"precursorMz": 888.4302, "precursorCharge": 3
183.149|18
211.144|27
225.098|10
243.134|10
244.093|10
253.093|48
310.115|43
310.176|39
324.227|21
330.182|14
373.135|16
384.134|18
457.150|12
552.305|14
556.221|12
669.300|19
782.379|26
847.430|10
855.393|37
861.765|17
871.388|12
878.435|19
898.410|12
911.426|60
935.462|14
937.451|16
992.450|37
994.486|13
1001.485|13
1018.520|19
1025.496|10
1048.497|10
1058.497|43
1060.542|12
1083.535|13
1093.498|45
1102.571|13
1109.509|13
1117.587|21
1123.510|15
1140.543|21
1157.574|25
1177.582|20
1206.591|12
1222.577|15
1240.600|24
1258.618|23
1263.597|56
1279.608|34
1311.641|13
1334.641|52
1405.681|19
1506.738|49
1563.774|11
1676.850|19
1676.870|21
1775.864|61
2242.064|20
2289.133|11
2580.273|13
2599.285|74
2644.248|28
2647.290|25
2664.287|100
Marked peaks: b7 (911.426), y11 (1263.597), y12 (1334.641), y14 (1506.738), y9 (1093.498), b8 (1058.497), b2 (310.115), y2 (310.176), y8 (992.450), y7 (855.393), b6 (782.379), b9 (1157.574), b10-H2O (1240.600), b10 (1258.618), b21(2+) (1177.582), y13 (1405.681), b5 (669.300), y4 (552.305), b11-H2O (1311.641), b4 (556.221), y10 (1206.591), b3 (457.150), int. LE (243.134), b7-CH4SO (847.430)
Rank 1: DH(cam)M(ox)VLLEFVTAAGITHGMDELYK (uncertain, 40%) / D(cam)HM(ox)VLLEFVTAAGITHGMDELYK (outside chance, 30%)
Too few site-determining ions to place the modification firmly.

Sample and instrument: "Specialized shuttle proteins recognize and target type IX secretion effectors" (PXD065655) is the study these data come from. Taxon: Flavobacterium johnsoniae. Recorded for this sample: strain: CJ1827 (streptomycin-resistant derivative of ATCC 17061); material: cell lysate; medium: Casitone Yeast Extract (CYE); extract: anti-GFP co-immunoprecipitation after DSSO cross-linking. Protein digestion was performed with trypsin. The instrument was Q Exactive Plus. Note that fragments of known charge are reported as if singly charged.